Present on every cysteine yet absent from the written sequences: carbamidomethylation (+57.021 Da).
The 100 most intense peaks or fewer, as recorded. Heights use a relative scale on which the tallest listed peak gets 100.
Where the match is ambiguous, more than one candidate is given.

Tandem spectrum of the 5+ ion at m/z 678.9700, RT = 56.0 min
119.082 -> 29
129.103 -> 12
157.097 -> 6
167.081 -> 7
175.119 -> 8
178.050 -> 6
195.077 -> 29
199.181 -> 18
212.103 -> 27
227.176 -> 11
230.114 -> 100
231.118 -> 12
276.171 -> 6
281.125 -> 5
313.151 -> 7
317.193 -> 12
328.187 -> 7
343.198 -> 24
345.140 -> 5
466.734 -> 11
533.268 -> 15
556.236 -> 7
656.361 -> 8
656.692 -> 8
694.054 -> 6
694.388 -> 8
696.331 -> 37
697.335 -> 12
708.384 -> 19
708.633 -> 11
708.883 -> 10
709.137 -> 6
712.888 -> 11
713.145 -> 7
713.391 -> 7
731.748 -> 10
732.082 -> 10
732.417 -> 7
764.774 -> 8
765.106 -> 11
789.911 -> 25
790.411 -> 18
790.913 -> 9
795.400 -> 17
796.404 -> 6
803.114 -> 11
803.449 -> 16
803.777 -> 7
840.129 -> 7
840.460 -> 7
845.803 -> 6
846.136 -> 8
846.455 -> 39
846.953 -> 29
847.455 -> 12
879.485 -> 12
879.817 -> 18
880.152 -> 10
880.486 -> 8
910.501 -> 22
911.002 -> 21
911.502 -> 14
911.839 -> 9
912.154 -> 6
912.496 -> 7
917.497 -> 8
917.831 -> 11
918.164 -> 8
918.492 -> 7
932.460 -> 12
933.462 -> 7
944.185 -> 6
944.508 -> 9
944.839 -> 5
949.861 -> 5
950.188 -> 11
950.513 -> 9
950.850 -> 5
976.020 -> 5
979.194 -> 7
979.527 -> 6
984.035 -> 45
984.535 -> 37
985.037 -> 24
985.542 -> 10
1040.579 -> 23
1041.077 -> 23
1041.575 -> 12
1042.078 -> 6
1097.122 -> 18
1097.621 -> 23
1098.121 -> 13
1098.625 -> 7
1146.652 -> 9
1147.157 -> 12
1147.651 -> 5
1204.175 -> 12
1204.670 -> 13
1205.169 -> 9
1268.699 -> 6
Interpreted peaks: b(2) (230.11); y(16)^2 (984.04); y(14)^2 (846.46); y(16)^2 13C (984.54); y(6) (696.33); y(14)^2 13C (846.95); b(2)-H2O (212.10); y(13)^2 (789.91); b(3) (343.20); y(16)^2 13C2 (985.04); y(18)^2 13C (1097.62); y(17)^2 13C (1041.08); y(17)^2 (1040.58); y(15)^2 (910.50); y(15)^2 13C (911.00); y(12)^2 (708.38); y(13)^2 13C (790.41); y(22)^3 13C (879.82); internal IL-CO (199.18); y(18)^2 (1097.12); y(7) (795.40); y(20)^3 13C (803.45); y(5) (533.27); y(15)^2 13C2 (911.50); y(18)^2 13C2 (1098.12); y(20)^2 13C (1204.67); y(14)^2 13C2 (847.46); y(8) (932.46); b(2) 13C (231.12); y(22)^3 (879.49); y(3) (317.19); y(19)^2 13C (1147.16); y(6) 13C (697.34); y(20)^2 (1204.18); y(17)^2 13C2 (1041.58); y(20)^3 (803.11); y(8)^2 (466.73); internal IL (227.18); y(24)^3 (950.19); y(19)^3 13C (765.11); y(18)^3 13C (732.08); y(12)^2 13C (708.88); y(22)^3 13C2 (880.15); y(18)^3 (731.75); y(16)^2 13C3 (985.54); y(20)^2 13C2 (1205.17); y(19)^2 (1146.65); y(13)^2 13C2 (790.91); y(21)^3 13C (846.14); y(16)^3 13C (656.69); y(16)^3 (656.36); y(1) (175.12); y(22)^3 13C3 (880.49); y(19)^3 (764.77); y(17)^3 13C (694.39); y(8) 13C (933.46); y(18)^3 13C2 (732.42); y(25)^3 (979.19); internal DVL (328.19); y(20)^3 13C2 (803.78); y(18)^2 13C3 (1098.63); y(17)^2 13C3 (1042.08); y(7) 13C (796.40); y(17)^3 (694.05); y(25)^3 13C (979.53); internal FK (276.17); y(21)^3 (845.80); y(19)^2 13C2 (1147.65); internal N(+0.98)TQ (345.14)
Peptide candidates:
#1 TQILSPN(+0.98)TQDVLIFKLYQRAKHVYSEAAR (about even, 45%)
#2 TQILSPNTQ(+0.98)DVLIFKLYQRAKHVYSEAAR (less likely, 30%)
#3 TQILSPNTQDVLIFKLYQRAKHVYSEAAR selected as M+1 (less likely, 20%)
Precursor neutral mass: 3389.814 Da

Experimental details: Source species: Homo sapiens. The proteins were cleaved with trypsin. Which fragmentation method? HCD.